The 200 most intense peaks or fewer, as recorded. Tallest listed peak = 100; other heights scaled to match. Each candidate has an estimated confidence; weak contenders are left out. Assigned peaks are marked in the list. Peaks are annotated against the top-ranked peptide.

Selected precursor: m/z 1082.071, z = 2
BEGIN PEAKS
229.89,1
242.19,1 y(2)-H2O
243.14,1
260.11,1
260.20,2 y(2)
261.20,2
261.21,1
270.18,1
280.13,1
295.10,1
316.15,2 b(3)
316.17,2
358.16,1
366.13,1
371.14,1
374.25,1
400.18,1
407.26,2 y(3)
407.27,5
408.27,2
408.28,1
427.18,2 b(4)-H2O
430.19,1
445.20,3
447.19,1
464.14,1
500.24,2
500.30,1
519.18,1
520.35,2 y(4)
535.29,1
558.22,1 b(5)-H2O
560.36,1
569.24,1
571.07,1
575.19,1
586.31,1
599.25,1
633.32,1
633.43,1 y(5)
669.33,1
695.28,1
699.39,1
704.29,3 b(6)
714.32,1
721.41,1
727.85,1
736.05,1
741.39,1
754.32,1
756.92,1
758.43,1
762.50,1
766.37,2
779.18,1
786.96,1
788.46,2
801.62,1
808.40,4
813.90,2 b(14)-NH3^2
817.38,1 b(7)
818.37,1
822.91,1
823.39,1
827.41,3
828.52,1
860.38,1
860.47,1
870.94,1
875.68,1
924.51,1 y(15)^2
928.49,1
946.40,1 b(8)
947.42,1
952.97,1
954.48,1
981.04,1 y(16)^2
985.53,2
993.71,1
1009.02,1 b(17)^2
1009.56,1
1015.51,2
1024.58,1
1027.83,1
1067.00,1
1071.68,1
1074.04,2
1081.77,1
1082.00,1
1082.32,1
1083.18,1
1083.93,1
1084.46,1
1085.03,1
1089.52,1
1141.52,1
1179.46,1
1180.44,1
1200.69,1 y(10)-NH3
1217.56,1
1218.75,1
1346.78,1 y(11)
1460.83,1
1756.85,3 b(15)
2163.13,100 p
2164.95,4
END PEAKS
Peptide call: SDLEMQIEGLREELIFLK
Confidence in the match: 0.90
Close rivals: nothing close
PTMs: none
Share of listed intensity explained: 58%
Backbone bonds with an ion: 10 of 17
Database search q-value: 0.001
Order not shown by the fragments: S1-D2, E4-Q6, G9-E13

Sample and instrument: Digestion: trypsin. Instrument: timsTOF Pro.